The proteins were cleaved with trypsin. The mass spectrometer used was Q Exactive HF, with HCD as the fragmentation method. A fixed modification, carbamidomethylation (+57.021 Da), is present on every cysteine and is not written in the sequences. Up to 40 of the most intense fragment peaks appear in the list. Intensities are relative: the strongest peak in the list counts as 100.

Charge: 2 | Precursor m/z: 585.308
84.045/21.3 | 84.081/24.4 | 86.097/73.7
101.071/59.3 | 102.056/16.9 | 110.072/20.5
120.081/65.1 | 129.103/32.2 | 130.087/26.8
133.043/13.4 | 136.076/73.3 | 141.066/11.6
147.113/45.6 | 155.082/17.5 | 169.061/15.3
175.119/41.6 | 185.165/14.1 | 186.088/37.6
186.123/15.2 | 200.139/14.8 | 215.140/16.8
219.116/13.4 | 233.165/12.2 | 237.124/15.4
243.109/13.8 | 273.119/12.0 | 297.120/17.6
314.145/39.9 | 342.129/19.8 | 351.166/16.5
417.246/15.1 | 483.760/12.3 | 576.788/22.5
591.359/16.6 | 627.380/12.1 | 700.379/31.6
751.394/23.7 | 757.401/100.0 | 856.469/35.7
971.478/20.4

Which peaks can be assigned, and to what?
imm. E-H2O (84.05), imm. L/I (86.10), imm. Q (101.07), imm. E (102.06), b2-NH3 (169.06), y1 (175.12), b2 (186.09), b3-NH3 (297.12), b3 (314.15), y3 (417.25), y8-H2O(2+) (483.76), y5 (700.38), y6 (757.40), y7 (856.47)

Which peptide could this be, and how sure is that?
ANQVGPWLER (confidence 99%)